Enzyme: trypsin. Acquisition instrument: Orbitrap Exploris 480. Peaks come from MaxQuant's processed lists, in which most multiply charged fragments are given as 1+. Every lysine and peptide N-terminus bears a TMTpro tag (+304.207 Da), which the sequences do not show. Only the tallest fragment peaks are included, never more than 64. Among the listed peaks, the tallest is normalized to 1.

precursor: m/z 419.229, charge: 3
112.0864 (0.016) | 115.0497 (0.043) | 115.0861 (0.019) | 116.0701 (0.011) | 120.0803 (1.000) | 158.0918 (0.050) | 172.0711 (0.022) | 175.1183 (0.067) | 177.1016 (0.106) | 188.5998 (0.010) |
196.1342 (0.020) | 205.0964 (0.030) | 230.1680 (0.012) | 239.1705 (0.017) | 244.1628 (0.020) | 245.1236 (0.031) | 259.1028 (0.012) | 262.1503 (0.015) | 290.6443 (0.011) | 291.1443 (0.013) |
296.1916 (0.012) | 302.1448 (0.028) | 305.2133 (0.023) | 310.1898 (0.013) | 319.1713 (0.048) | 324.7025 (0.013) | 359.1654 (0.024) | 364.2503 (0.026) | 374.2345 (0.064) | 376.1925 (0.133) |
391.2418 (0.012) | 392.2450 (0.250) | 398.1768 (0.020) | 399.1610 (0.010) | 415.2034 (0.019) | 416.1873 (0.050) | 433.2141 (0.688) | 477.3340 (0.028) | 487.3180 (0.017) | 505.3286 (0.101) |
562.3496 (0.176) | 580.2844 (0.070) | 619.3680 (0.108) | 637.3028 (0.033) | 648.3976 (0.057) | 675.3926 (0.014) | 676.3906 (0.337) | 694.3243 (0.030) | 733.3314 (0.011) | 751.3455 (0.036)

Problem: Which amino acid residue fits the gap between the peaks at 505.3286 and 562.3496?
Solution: The match is glycine (G): gap 57.0210, residue mass 57.0215.

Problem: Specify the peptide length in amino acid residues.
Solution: Peptide length = 11 residues.

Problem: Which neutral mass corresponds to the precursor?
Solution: A neutral mass of 1254.665 Da follows from (m/z − 1.00728) × 3.

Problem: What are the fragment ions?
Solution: 175.1183 -> y1; 262.1503 -> y2; 319.1713 -> y3; 376.1925 -> y4; 188.5998 -> y4^2; 433.2141 -> y5; 580.2844 -> y6; 290.6443 -> y6^2; 637.3028 -> y7; 694.3243 -> y8; 751.3455 -> y9; 392.2450 -> b1; 505.3286 -> b2; 562.3496 -> b3; 619.3680 -> b4; 676.3906 -> b5; 158.0918 -> y1-17; 245.1236 -> y2-17; 302.1448 -> y3-17; 359.1654 -> y4-17; 415.2034 -> y5-18; 416.1873 -> y5-17; 733.3314 -> y9-18; 487.3180 -> b2-18; 364.2503 -> a1; 477.3340 -> a2; 648.3976 -> a5; 115.0497 -> internal GG; 172.0711 -> internal GGG; 177.1016 -> internal GF-28; 205.0964 -> internal GF; 259.1028 -> internal GGGS; 112.0864 -> R-17 immonium; 120.0803 -> F immonium; 305.2133 -> whole tag

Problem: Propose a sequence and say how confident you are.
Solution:
* SLGGGFGGGSR (confidence 0.99)

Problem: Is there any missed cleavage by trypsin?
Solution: Zero missed sites.

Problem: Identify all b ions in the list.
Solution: b1, b2, b3, b4 and b5.

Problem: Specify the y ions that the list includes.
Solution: y1, y2, y3, y4, y5, y6, y7, y8 and y9.

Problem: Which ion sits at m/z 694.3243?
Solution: The ion y8 accounts for m/z 694.3243: the last 8 residues (GGFGGGSR), charge 1+.